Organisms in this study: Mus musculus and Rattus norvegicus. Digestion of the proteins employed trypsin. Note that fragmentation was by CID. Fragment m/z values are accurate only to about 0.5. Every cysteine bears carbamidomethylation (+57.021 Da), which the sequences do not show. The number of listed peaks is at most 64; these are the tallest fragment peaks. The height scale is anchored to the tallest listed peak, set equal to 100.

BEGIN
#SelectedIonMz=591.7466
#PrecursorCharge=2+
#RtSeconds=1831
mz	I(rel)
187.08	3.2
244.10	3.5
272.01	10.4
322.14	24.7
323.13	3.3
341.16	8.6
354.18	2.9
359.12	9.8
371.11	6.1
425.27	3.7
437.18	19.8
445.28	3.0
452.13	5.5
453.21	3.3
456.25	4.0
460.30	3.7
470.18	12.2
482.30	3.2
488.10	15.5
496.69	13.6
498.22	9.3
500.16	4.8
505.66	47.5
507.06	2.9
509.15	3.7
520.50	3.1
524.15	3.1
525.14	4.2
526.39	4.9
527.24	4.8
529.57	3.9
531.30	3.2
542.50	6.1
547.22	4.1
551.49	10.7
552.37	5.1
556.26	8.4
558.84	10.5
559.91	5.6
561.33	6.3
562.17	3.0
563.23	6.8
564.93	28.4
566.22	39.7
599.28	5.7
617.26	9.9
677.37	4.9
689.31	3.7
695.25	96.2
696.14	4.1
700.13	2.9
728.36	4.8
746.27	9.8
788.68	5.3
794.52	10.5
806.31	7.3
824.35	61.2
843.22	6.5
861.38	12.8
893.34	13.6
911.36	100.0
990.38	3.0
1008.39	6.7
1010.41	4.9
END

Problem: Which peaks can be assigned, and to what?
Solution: y2 +FR (322.14), y3 +D (437.18), y4 +E (566.22), y5 +E (695.25), y6 +E (824.35), y7 +S (911.36), y7^2 (456.25), y8 +V (1010.41), y8^2 (505.66), y9^2 +D (563.23), b3 +GDV (272.01), b4 +S (359.12), b5 +E (488.10), b6 +E (617.26), b7 +E (746.27), b8 +D (861.38), b9 +F (1008.39), y6-H2O (806.31), y7-H2O (893.34), y8-H2O^2 (496.69), b4-H2O (341.16), b5-H2O (470.18), b6-H2O (599.28), b8-H2O (843.22), b9-H2O (990.38), a3 (244.10), y5 isotope (696.14)

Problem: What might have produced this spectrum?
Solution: GDVSEEEDFR (99%)

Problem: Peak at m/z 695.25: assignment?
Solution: m/z 695.25 is assigned as y5, that is, the last 5 residues (EEDFR), charge 1+.

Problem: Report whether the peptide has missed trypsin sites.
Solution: No.